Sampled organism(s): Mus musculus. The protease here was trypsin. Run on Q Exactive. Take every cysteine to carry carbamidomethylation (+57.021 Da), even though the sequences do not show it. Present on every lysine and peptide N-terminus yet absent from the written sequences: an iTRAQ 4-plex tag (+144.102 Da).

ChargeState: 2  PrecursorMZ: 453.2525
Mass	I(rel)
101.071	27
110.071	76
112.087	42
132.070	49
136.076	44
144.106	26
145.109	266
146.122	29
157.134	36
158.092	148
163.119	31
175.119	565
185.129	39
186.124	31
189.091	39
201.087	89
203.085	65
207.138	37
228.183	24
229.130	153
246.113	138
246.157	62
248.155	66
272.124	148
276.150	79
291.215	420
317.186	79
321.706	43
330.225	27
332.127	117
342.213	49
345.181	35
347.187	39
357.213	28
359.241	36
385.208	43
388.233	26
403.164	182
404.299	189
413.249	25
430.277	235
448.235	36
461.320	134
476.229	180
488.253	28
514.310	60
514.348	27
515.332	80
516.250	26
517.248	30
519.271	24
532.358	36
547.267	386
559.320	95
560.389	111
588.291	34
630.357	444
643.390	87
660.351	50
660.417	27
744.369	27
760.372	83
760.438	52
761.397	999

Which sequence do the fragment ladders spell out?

Precursor m/z 453.2525, charge 2+, neutral mass 904.490 Da.

y series, C-terminal residue first, counted from water plus a proton (19.018):
y1 175.119: +156.101 = R
y2 246.157: +71.038 = A
y3 359.241: +113.084 = L/I
y4 430.277: +71.036 = A
y5 559.320: +129.043 = E
y6 630.357: +71.037 = A
Going from the last y ion to the whole peptide (MH+): 275.14 = M with the terminal +144.10

The b ladder begins at 1.007 (a proton) and is read from the N-terminus:
b1 276.150: +275.143 = M with the terminal +144.10
b2 347.187: +71.037 = A
b3 476.229: +129.042 = E
b4 547.267: +71.038 = A
b5 660.351: +113.084 = L/I
Interval from the last b ion to the full peptide (MH+ less H2O): 227.14 = a mass that would fit A + R, or L/I + N, or Q + V

The matching sequence is MAEAIAR, which has a calculated mass of 904.492 Da. Telling L from I takes more than these masses.

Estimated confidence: 99%
Labelled peaks:
m/z 175.119: y1
m/z 630.357: y6
m/z 547.267: b4
m/z 145.109: tag ion
m/z 430.277: y4
m/z 476.229: b3
m/z 229.130: y2-NH3
m/z 158.092: y1-NH3
m/z 272.124: int AEA
m/z 559.320: y5
m/z 276.150: b1
m/z 248.155: a1
m/z 246.157: y2
m/z 660.351: b5
m/z 342.213: y3-NH3
m/z 385.208: int AEAI
m/z 112.087: imm(R-NH3)
m/z 347.187: b2
m/z 359.241: y3
m/z 448.235: a3
m/z 413.249: y4-NH3
m/z 519.271: a4